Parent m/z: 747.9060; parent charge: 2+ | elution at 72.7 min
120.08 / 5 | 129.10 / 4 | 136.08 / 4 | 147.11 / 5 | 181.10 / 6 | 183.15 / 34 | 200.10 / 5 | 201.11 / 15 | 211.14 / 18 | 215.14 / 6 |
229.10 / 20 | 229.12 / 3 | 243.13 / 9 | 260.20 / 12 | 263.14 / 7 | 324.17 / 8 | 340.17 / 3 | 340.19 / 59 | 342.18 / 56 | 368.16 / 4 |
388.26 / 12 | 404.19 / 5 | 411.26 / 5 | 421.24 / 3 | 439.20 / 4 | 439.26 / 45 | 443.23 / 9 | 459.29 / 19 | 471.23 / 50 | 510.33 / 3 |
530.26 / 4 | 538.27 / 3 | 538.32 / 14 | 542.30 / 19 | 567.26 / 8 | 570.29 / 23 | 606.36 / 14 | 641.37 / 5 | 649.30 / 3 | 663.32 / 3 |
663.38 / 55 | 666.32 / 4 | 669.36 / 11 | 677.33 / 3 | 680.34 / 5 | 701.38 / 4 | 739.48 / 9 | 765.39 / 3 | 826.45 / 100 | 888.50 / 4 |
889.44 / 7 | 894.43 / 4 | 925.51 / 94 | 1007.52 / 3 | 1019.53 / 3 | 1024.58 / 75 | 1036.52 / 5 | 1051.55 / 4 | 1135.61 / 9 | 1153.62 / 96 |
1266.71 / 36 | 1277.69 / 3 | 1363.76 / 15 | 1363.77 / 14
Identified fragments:
  120.08 Imm-F
  129.10 y1-H2O
  136.08 Imm-Y
  147.11 y1
  183.15 internal-PI-CO
  200.10 internal-AQ
  201.11 a2
  211.14 internal-PI
  215.14 internal-IE-CO
  229.10 b2
  229.12 internal-EV
  243.13 internal-IE
  260.20 y2
  263.14 internal-VY
  324.17 b3-H2O
  340.19 internal-PIE
  342.18 b3
  368.16 internal-YGF
  388.26 y3
  404.19 internal-GFAQ
  439.20 internal-YGFA
  439.26 internal-PIEV
  443.23 a4
  459.29 y4
  471.23 b4
  538.32 internal-PIEVV
  542.30 a5
  570.29 b5
  606.36 y5
  641.37 a6
  663.38 y6
  669.36 b6
  701.38 internal-PIEVVY
  826.45 y7
  889.44 b8
  925.51 y8
  1024.58 y9
  1036.52 b9
  1135.61 y10-H2O
  1153.62 y10
  1266.71 y11
  1363.76 y12
Candidate: MPIEVVYGFAQLK
How sure: confident
Not ruled out: none
Modified residues: none
Elemental formula: C71H111N15O18S
Precursor mass error: +1.5 ppm
Explained intensity: 91%
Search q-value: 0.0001
Protein's organism: Staphylococcus aureus
Stretches of unproven order: none

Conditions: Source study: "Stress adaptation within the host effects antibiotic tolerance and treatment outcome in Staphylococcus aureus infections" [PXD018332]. Origin (species): Staphylococcus aureus. Experimental condition: extract: insoluble protein fraction, trypsin digest. Proteins were cut into peptides with trypsin. Instrument for these spectra: Q Exactive.